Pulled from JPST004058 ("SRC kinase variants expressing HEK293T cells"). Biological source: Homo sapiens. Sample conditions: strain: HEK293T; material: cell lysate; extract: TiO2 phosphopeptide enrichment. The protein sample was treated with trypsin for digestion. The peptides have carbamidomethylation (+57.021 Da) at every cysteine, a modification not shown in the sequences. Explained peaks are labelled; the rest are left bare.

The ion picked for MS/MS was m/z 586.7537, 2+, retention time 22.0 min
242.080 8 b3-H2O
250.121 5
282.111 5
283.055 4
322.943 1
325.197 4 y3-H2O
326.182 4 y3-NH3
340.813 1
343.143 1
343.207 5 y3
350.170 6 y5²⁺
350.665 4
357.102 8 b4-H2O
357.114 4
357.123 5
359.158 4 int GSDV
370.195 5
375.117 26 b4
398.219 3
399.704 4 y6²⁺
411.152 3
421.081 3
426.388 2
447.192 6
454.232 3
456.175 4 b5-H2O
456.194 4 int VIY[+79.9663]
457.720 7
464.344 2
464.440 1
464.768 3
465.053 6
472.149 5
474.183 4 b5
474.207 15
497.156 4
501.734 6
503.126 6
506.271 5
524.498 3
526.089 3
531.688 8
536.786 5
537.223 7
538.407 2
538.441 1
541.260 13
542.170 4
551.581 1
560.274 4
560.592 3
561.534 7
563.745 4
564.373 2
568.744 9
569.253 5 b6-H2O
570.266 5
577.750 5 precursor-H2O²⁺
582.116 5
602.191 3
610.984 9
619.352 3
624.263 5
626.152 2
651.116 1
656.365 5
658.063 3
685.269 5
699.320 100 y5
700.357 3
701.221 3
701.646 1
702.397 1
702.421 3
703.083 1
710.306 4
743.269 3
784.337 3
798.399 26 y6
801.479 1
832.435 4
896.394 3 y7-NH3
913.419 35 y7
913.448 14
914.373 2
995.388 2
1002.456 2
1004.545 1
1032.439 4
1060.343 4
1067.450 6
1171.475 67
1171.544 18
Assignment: DGSDVIY[+79.9663]PAR
Reliability: 90%
Theoretical neutral mass: 1171.4911 Da | Error: +1.5 ppm | Explained intensity: 40% | Taxon: Homo sapiens | Precursor neutral mass: 1171.493 Da | Stretches of unproven order: D1-S3, I6-Y7, P8-R10